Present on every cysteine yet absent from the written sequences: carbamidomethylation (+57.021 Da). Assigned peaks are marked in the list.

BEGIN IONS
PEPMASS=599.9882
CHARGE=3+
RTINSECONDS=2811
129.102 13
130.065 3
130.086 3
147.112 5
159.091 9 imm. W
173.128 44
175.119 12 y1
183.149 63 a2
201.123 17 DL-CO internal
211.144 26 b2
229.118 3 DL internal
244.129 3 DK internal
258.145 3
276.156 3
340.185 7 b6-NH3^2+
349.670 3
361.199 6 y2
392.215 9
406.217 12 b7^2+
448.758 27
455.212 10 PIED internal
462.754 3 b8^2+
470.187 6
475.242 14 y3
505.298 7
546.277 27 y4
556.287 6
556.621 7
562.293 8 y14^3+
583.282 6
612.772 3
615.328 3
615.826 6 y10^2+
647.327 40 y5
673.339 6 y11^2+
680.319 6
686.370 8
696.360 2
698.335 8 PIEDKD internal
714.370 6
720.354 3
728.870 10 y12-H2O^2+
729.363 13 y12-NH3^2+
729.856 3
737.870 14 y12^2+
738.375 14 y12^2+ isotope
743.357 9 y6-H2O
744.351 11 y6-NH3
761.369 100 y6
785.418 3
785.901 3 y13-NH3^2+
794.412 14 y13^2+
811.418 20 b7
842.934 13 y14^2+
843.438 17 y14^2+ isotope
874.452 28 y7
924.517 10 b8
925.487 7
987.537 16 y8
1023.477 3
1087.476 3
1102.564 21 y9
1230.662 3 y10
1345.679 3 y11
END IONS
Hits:
* IPIEDKDLINTANWR (99%)
Formula: C80H128N22O25; Calculated monoisotopic mass: 1796.9421 Da; Cleavages seen: 14 of 14; Residues the ladder does not order: none

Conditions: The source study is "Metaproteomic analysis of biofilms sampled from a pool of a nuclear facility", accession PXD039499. Recorded for this sample: organism: biofilm bacterial community (Sphingomonas, Caulobacter, Acidovorax); material: biofilm scraped from pool wall; setting: storage pool for radioactive materials in a nuclear facility. The digesting enzyme was trypsin. Instrument used: Q Exactive HF.